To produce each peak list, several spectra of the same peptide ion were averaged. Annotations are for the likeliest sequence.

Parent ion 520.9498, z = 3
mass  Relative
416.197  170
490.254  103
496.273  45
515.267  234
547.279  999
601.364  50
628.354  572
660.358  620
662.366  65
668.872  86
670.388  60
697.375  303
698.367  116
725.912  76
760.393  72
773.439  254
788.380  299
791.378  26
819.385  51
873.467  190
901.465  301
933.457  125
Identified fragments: 416.197 is b3, 490.254 is y4, 515.267 is b4, 547.279 is y5, 628.354 is b5, 660.358 is y6, 760.393 is a6, 773.439 is y7, 788.380 is b6, 873.467 is a7, 901.465 is b7, 933.457 is y8
Plausible peptides:
1. RC[Carbamidomethyl]VVLC[Carbamidomethyl]LLGVSER	99%
Formula: C65H117N21O19S2 | Cleavages seen: 7 of 12 | Residues whose order the peaks leave open: R1-V3, V10-R13

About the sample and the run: The biological material was derived from Zea mays. Peptides were fragmented with CID.